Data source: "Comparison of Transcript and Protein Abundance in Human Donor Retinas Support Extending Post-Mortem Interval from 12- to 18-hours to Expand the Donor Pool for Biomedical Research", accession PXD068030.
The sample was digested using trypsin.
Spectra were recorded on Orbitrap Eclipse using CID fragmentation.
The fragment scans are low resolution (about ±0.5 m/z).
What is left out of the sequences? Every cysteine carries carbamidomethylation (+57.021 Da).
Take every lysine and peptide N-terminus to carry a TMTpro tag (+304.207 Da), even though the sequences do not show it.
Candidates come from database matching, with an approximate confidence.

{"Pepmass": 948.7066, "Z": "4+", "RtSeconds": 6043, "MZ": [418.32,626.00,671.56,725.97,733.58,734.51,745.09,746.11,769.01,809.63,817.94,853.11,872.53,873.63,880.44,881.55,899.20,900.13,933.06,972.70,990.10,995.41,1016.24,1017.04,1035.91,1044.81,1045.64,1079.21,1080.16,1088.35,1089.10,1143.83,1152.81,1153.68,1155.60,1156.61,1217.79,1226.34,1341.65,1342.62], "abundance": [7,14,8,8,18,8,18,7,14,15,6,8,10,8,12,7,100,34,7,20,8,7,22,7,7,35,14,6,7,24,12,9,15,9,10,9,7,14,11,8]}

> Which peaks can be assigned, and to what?
y(12)++ 899.20
y(13)++ 972.70
y(14)++ 1016.24
y(15)++ 1044.81
y(16)++ 1088.35
y(16)+++ 725.97
y(17)++ 1152.81
y(18)++ 1226.34
y(18)+++ 817.94
b(1) 418.32
b(5) 880.44
b(6) 995.41
b(7) 1155.60
b(8) 1341.65
b(9)++ 745.09
b(10)++ 809.63
b(11)++ 853.11
y(16)-H2O++ 1079.21
y(17)-H2O++ 1143.83
b(4) or y(9)++ 733.58
y(17)+++ or y(10)++ 769.01
b(5) 13C 881.55
b(7) 13C 1156.61
b(8) 13C 1342.62

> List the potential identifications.
ISEVFDCWFESGSM(ox)PYAQVHYPFENK
Est. probability: 99%

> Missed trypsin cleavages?
It has none.

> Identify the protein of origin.
Isoleucine--tRNA ligase, cytoplasmic (IARS1, P41252), residues 520 to 545.

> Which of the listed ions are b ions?
b1, b5, b6, b7, b8, b9, b10 and b11.